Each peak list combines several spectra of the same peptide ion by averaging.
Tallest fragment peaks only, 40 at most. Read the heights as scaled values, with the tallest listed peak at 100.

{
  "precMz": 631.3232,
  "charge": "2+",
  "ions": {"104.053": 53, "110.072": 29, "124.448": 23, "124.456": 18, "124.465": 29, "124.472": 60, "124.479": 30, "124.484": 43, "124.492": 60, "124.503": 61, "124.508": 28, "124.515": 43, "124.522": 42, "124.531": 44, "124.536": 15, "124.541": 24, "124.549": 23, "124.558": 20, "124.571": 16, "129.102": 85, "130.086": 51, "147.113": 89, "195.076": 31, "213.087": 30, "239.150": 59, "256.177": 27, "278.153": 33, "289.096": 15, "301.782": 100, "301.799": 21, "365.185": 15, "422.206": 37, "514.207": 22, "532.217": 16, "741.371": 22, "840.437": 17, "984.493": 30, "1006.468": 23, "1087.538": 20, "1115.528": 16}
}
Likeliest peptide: VRPEQMVGSMK - confident
Modified residues: none; Formula: C52H92N16O16S2; Explained intensity: 41%; From protein: Fumarate hydratase class II (fumC, P05042)
Annotation:
- immonium M, 104.05
- y1-H2O, 129.10
- y1-NH3, 130.09
- y1, 147.11
- b2-NH3, 239.15
- b2, 256.18
- y2, 278.15
- y3, 365.19
- y4, 422.21
- b6, 741.37
- b7, 840.44
- b9, 984.49
- y9, 1006.47
- a10, 1087.54
- b10, 1115.53

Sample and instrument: In terms of species, the sample is from Escherichia coli. Fragment ions were generated by HCD.